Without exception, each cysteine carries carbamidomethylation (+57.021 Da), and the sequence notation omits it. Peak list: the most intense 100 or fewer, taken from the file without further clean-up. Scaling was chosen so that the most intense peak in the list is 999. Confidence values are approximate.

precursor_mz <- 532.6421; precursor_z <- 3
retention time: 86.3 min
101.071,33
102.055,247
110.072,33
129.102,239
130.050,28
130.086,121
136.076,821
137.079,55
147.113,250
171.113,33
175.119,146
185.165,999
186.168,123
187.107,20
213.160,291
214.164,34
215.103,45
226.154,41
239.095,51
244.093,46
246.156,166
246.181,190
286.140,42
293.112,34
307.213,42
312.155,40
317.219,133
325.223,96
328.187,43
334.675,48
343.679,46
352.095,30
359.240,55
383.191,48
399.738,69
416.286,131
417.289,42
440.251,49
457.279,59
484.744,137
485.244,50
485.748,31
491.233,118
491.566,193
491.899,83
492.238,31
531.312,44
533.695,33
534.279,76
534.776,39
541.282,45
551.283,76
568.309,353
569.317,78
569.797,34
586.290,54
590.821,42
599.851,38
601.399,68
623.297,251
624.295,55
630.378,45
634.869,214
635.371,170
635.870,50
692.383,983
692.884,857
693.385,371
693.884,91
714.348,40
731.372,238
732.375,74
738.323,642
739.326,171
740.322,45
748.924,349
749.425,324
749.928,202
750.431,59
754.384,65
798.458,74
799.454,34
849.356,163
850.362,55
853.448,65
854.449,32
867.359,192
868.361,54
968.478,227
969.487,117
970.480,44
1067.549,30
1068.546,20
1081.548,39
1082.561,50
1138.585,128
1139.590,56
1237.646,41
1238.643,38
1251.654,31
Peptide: VLDAVRGSPAVDVAVK, probability 99%
Bonds covered: 9 of 15
Protein: Transthyretin (Ttr, P07309)
Residues: 36-51
Measured neutral mass: 1594.904 Da
Residues whose order the peaks leave open: A4-S8, P9-A10, V11-D12
Peak assignments:
147.113: y1
246.181: y2
317.219: y3
416.286: y4
630.378: y6
399.738: y8^2
634.869: y13^2
692.383: y14^2
748.924: y15^2
213.160: b2
328.187: b3
590.821: b12^2
129.102: y1-18
130.086: y1-17
185.165: a2
798.458: p^2
286.140: int(DAV)
383.191: int(PAVD)
186.168: a2+i
214.164: b2+i
417.289: y4+i
635.371: y13^2+i
635.870: y13^2+2i
692.884: y14^2+i
693.385: y14^2+2i
693.884: y14^2+3i
749.425: y15^2+i
749.928: y15^2+2i
750.431: y15^2+3i

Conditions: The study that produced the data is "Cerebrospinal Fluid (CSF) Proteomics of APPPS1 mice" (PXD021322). The sample was obtained from Mus musculus. Sample conditions: material: cerebrospinal fluid; time: adult. Proteins were cut into peptides with trypsin. MS instrument: Q Exactive | fragmentation: HCD.